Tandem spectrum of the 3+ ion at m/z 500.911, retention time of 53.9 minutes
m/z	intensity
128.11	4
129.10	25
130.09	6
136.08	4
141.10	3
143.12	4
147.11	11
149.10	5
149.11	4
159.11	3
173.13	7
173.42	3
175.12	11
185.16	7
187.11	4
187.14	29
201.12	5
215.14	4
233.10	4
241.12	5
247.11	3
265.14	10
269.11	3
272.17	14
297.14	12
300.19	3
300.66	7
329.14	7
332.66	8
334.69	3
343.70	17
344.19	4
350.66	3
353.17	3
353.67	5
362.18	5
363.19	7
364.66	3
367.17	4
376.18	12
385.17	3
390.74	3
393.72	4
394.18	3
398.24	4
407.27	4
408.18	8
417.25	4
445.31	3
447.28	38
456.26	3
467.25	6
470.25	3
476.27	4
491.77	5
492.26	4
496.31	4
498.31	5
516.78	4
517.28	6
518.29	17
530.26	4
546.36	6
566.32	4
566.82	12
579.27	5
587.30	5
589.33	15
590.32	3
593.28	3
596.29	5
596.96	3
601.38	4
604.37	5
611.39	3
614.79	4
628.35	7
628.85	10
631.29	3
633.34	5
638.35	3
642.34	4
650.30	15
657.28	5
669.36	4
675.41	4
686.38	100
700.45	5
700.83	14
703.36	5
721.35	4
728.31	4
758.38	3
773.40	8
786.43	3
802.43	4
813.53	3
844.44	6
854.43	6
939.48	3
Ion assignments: 175.12: y1, 247.11: b4-NH3(2+), 329.14: b5(2+), 334.69: y6-H2O(2+), 343.70: y6(2+), 364.66: b6(2+), 408.18: b7(2+), 417.25: y3, 518.29: y4, 589.33: y5, 593.28: b5-CH4SO, 657.28: b5, 669.36: y6-NH3, 686.38: y6, 728.31: b6
Possible identities:
  M[Oxidation]KSFM[Oxidation]ASPATIER - 99%
Molecular formula: C63H105N17O21S2
Calculated monoisotopic mass: 1499.7112 Da
Explained intensity: 28%
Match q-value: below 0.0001
Measured neutral mass: 1499.711 Da

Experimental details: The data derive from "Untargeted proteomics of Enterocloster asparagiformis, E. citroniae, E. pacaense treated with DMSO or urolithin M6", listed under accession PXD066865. Recorded for this sample: material: cell lysate; treatment: vehicle (DMSO); time: 4 h. Proteins were cut into peptides with trypsin. Note that the instrument was Orbitrap Fusion.